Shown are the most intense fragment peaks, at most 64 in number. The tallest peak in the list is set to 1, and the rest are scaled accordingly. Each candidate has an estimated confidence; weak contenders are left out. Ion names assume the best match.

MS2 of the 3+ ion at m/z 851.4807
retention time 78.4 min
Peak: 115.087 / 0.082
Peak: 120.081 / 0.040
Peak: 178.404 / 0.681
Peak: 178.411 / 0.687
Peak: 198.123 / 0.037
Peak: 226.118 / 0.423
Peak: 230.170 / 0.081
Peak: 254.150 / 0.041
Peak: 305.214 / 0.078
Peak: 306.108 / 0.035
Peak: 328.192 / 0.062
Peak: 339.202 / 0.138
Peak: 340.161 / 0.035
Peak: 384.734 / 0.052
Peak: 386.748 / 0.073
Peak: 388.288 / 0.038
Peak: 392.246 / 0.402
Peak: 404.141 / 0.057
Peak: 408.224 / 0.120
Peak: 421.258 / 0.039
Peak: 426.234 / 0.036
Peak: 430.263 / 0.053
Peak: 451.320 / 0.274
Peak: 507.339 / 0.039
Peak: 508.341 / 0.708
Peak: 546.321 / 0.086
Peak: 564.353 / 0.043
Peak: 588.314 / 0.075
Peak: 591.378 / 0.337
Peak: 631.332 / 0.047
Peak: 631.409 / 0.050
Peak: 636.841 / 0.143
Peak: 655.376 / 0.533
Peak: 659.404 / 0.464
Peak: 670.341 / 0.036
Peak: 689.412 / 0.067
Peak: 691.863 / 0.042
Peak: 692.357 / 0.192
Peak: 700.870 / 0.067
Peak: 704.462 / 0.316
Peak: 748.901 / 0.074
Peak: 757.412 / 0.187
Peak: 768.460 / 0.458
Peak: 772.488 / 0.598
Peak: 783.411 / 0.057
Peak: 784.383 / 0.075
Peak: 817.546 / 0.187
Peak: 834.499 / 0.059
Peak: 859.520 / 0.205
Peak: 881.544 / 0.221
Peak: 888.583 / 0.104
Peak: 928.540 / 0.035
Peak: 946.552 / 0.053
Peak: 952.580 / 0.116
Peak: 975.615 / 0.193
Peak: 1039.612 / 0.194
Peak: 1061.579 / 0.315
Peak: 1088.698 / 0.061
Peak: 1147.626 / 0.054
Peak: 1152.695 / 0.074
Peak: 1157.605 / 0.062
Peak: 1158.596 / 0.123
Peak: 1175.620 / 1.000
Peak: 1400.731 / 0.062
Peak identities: y1 (451.32) | y2 (508.34) | y3 (655.38) | y3 2+ (328.19) | y4 (768.46) | y4 2+ (384.73) | y5 (881.54) | y6 (952.58) | y7 (1039.61) | y8 (1152.70) | y10 2+ (689.41) | b1 (392.25) | b3 (546.32) | b4 (659.40) | b5 (772.49) | b6 (859.52) | b7 (946.55) | b8 (1061.58) | b9 (1175.62) | b11 (1400.73) | y3-CH4SO (591.38) | y4-CH4SO (704.46) | y5-CH4SO (817.55) | y6-CH4SO (888.58) | y7-CH4SO (975.62) | y8-CH4SO (1088.70) | b7-H2O (928.54) | b9-H2O (1157.61) | b9-NH3 (1158.60) | a4 (631.41) | a9 (1147.63) | internal-PQ-CO (198.12) | internal-PQ (226.12) | internal-PQL (339.20) | internal-NPQ (340.16) | internal-SSDN (404.14) | internal-PQLS (426.23) | tag ion (305.21)
Possible identities:
1) [+304.2071]-SPGLLSSDNPQLSALLM[+15.9949]GK[+304.2071]: 99%
Modifications: a TMTpro tag on the N-terminus, oxidation on M17 and a TMTpro tag on K19
Chemical formula: C99[13C]14H192N24[15N]4O35S
Mass error: +1.0 ppm
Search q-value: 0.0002
Source protein: Lysine-specific demethylase 6A (KDM6A, O15550)
Protein positions: 769-787

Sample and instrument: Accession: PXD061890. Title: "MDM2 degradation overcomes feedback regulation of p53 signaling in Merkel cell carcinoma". The analysed material came from Homo sapiens. Protease: trypsin. Data were collected with HCD fragmentation on Orbitrap Fusion Lumos.